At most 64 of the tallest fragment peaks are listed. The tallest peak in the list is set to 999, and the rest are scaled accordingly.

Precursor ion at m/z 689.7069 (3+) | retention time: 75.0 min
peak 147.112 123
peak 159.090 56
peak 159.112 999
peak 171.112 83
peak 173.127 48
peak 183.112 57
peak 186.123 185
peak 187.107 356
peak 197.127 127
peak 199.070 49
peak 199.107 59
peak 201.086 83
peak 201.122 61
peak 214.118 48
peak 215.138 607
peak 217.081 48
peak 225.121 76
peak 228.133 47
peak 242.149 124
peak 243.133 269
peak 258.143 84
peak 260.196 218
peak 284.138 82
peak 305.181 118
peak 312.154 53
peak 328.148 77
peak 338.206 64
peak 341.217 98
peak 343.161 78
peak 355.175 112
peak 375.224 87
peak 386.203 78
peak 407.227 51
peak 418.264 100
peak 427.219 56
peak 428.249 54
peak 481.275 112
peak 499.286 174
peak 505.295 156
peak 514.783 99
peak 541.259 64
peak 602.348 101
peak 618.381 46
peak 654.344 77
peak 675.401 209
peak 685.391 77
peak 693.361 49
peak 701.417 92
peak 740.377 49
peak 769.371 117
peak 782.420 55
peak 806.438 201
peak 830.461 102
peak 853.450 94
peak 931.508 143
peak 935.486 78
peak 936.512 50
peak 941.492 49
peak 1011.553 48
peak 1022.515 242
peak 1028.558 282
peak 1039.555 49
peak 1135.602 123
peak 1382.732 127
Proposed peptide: SVAEGKLPWAPTEVNIDIK (99%)
Modified residues: none | Formula: C94H151N23O29 | Calculated mass: 2066.1048 Da | Cleavages seen: 11 of 18 | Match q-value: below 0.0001 | Measured neutral mass: 2066.099 Da | Order not fixed by the main ion series: S1-V2, E4-L7, P8-A10, N15-I16
Interpreted peaks: y1 = 147.11, imm W = 159.09, a2 = 159.11, int(VA) = 171.11, int(GK) = 186.12, b2 = 187.11, int(PT) = 199.11, int(AE) = 201.09, int(VN) = 214.12, int(NI) = 228.13, b3 = 258.14, y2 = 260.20, int(PW) = 284.14, int(PTE) = 328.15, int(EVN) = 343.16, int(PWA) = 355.18, y3 = 375.22, int(AEGK) = 386.20, int(PTEV) = 427.22, int(EGKL) = 428.25, y9^2 = 514.78, int(PTEVN) = 541.26, y5 = 602.35, int(PTEVNI) = 654.34, b7 = 685.39, y6 = 701.42, y7 = 830.46, y8 = 931.51, a10 = 1011.55, y9 = 1028.56, b10 = 1039.56, y12 = 1382.73
Likely co-fragmented peptide: EILSEMGLSLGTK/2 at m/z 689.37, with b2 = 243.13, y3 = 305.18, y4 = 418.26, y5 = 505.30, y6 = 618.38, y7 = 675.40, y8 = 806.44, y9 = 935.49, y10 = 1022.52, y11 = 1135.60

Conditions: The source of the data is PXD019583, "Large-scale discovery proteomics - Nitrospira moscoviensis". Sample source (organism): Nitrospira moscoviensis. Sample details: run type: fraction series; strain: M-1; genome: NZ_CP011801.1; material: cells; medium: NOB mineral salts medium with nitrite; setting: membrane bioreactor, steady state; extract: soluble protein fraction, high pH reversed-phase fractionated; fraction: high pH fraction 8. Peptides were produced with trypsin as the protease. Spectrometer: Q Exactive.